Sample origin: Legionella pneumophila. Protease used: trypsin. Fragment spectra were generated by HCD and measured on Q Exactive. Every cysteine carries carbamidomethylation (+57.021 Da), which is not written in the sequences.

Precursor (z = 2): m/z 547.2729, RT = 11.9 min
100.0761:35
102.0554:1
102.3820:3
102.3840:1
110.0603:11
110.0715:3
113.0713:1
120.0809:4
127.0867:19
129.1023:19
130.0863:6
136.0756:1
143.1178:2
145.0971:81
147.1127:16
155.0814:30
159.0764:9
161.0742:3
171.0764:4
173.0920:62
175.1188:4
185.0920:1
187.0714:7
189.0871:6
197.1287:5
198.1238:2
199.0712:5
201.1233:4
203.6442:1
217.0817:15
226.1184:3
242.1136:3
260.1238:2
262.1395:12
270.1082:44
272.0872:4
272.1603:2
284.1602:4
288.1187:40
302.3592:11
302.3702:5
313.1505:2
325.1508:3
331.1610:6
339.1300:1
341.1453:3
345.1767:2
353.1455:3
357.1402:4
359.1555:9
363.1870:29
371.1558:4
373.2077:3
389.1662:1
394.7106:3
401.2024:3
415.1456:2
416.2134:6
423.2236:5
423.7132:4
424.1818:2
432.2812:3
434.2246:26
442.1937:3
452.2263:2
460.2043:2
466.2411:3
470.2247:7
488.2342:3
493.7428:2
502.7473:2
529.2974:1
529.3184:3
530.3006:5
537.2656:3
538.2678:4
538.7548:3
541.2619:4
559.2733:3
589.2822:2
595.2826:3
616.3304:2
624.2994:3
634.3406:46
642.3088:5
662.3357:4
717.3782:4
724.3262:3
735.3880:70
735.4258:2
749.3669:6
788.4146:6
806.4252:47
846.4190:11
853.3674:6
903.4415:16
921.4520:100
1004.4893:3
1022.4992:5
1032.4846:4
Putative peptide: ATDATSLATDK
Est. probability: 0.99
Close rivals: none in contention
Molecular formula: C44H76N12O20
Precursor mass error: +1.2 ppm
Matched intensity: 77%
Peptide ends: one end was not made by the enzyme
Residues whose order the peaks leave open: S6-L7
Labelled peaks: y_1-H2O (129.1023), y_1-NH3 (130.0863), a_2 (145.0971), y_1 (147.1127), b_2-H2O (155.0814), int(DA-CO) (159.0764), int(TS-H2O) (171.0764), b_2 (173.0920), int(DA) (187.0714), int(TS) (189.0871), int(TD-H2O) (199.0712), int(SL) (201.1233), int(TD) (217.0817), a_3 (260.1238), y_2 (262.1395), b_3-H2O (270.1082), int(SLA) (272.1603), b_3 (288.1187), a_4 (331.1610), b_4-H2O (341.1453), y_3-H2O (345.1767), b_4 (359.1555), y_3 (363.1870), int(ATSL) (373.2077), int(TDAT) (389.1662), y_8-H2O++ (394.7106), int(LATD) (401.2024), y_4-H2O (416.2134), y_4 (434.2246), b_5-H2O (442.1937), y_9-H2O++ (452.2263), b_5 (460.2043), y_10-H2O++ (502.7473), y_5-H2O (529.2974), p-H2O++ (538.2678), p-NH3++ (538.7548), y_6-H2O (616.3304), y_6 (634.3406), b_7-H2O (642.3088), y_7-H2O (717.3782), y_7 (735.3880), y_8-H2O (788.4146), y_8 (806.4252), y_9-H2O (903.4415), y_9 (921.4520), y_10-H2O (1004.4893), y_10 (1022.4992)